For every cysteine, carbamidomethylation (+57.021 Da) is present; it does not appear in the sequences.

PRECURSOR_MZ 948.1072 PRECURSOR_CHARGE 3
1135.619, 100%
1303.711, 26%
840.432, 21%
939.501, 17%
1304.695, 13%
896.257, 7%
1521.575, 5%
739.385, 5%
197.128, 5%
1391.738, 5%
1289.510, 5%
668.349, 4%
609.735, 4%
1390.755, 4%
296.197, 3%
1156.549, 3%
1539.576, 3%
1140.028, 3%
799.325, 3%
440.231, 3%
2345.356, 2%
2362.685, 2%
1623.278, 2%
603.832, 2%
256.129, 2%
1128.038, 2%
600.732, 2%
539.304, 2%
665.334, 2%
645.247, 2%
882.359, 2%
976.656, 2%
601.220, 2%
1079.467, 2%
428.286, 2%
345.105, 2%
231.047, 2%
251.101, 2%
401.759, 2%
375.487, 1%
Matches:
* VGDGDSGPNTGGM[Oxidation]GAYSPAPVVTAEVHQR, confident, 99%
Modifications: oxidation on M13
Elemental formula: C118H184N36O44S
Theoretical neutral mass: 2841.2988 Da
Matched intensity: 80%
Bond coverage: 14 of 28
Protein match: Phosphoribosylamine--glycine ligase (purD, Q9HUV8)
Protein positions: 217-245
Protein's organism: Pseudomonas aeruginosa
Stretches of unproven order: V1-S6, P8-N9, T10-A15, P20-V21, H27-R29
Peak identities:
197.128	internal PV
251.101	internal YS
256.129	internal SPA
296.197	internal PVV
345.105	internal GDGD
440.231	y3
539.304	y4
603.832	y11++
668.349	y5
739.385	y6
799.325	b9
840.432	y7
882.359	b10-H2O
939.501	y8
1128.038	y22++
1135.619	y10
1156.549	y23++
1289.510	b15
1303.711	y12
1390.755	y13
1521.575	b17-H2O
1539.576	b17

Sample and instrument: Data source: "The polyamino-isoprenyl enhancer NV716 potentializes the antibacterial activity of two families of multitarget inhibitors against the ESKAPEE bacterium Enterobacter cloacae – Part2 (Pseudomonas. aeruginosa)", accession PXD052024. Origin (species): Pseudomonas aeruginosa BWHPSA046. Protease: trypsin. The mass spectrometer used for acquisition was Q Exactive Plus. Charge deconvolution was applied to those fragments whose charge was readable.